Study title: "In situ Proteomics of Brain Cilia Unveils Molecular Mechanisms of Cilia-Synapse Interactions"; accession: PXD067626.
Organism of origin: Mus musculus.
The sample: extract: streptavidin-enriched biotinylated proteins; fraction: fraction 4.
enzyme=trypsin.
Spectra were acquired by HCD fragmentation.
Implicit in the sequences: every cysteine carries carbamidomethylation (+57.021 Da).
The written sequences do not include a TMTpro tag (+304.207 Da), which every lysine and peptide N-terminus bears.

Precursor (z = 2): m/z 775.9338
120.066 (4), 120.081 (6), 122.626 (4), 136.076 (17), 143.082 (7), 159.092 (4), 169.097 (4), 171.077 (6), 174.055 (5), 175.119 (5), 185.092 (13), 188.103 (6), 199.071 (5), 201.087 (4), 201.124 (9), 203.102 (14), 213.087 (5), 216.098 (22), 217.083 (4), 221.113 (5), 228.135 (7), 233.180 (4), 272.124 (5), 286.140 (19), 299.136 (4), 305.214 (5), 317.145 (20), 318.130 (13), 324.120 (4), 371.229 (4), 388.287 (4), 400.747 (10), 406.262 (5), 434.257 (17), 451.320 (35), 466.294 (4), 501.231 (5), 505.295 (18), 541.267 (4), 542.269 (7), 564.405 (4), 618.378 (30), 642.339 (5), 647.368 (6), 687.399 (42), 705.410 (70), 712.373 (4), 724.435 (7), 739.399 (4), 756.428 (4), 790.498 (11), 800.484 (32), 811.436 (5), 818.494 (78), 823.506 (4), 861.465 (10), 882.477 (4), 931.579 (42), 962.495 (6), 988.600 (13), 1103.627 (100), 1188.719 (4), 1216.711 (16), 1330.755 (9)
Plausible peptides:
1. EALSIIGDINTT	99%
Mods: only the fixed ones
Mass error: +0.4 ppm
Protein: Dynamin-1 (Dnm1, P39053)
Residues the ladder does not order: none
Labelled peaks: 120.066 [y1] | 221.113 [y2] | 434.257 [b1] | 505.295 [b2] | 618.378 [b3] | 705.410 [b4] | 818.494 [b5] | 931.579 [b6] | 988.600 [b7] | 1103.627 [b8] | 1216.711 [b9] | 1330.755 [b10] | 203.102 [y2-H2O] | 317.145 [y3-H2O] | 318.130 [y3-NH3] | 687.399 [b4-H2O] | 800.484 [b5-H2O] | 406.262 [a1] | 790.498 [a5] | 1188.719 [a9] | 188.103 [int NT-CO] | 201.124 [int LS] | 216.098 [int NT] | 228.135 [int IN] | 286.140 [int IGD] | 371.229 [int SIIG] | 305.214 [intact tag]